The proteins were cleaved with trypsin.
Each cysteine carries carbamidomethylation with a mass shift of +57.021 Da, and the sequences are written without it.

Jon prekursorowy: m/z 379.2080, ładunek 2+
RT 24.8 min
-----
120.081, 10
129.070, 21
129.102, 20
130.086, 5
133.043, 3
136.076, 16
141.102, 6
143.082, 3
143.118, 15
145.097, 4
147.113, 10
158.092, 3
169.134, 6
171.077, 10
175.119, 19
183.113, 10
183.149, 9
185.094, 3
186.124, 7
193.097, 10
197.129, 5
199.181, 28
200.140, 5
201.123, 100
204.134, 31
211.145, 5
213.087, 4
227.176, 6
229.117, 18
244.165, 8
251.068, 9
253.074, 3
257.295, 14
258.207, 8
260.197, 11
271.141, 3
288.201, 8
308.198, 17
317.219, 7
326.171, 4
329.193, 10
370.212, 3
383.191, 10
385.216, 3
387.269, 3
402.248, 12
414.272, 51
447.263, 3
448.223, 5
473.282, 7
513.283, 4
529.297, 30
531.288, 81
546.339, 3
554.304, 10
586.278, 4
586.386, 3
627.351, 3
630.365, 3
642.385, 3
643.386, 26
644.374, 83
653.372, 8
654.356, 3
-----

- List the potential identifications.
  DLDPIGK
ID confidence: 0.99

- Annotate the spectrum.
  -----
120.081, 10 none
129.070, 21 none
129.102, 20 y1-H2O
130.086, 5 y1-NH3
133.043, 3 none
136.076, 16 none
141.102, 6 none
143.082, 3 none
143.118, 15 none
145.097, 4 none
147.113, 10 y1
158.092, 3 none
169.134, 6 none
171.077, 10 none
175.119, 19 none
183.113, 10 none
183.149, 9 none
185.094, 3 none
186.124, 7 y2-H2O
193.097, 10 none
197.129, 5 none
199.181, 28 none
200.140, 5 none
201.123, 100 a2
204.134, 31 y2
211.145, 5 none
213.087, 4 none
227.176, 6 none
229.117, 18 b2
244.165, 8 none
251.068, 9 none
253.074, 3 none
257.295, 14 none
258.207, 8 none
260.197, 11 none
271.141, 3 none
288.201, 8 none
308.198, 17 none
317.219, 7 y3
326.171, 4 internal-LDP
329.193, 10 none
370.212, 3 none
383.191, 10 internal-DPIG
385.216, 3 none
387.269, 3 none
402.248, 12 none
414.272, 51 y4
447.263, 3 none
448.223, 5 none
473.282, 7 none
513.283, 4 none
529.297, 30 y5
531.288, 81 none
546.339, 3 none
554.304, 10 none
586.278, 4 none
586.386, 3 none
627.351, 3 none
630.365, 3 none
642.385, 3 y6
643.386, 26 none
644.374, 83 none
653.372, 8 none
654.356, 3 none
-----

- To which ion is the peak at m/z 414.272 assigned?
  mz=414.272; ion=y4; description=the last 4 residues (PIGK), charge 1+

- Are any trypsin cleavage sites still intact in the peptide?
  No missed sites.

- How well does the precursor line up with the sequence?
  theoretical_mz=379.2082; error=-0.4 ppm.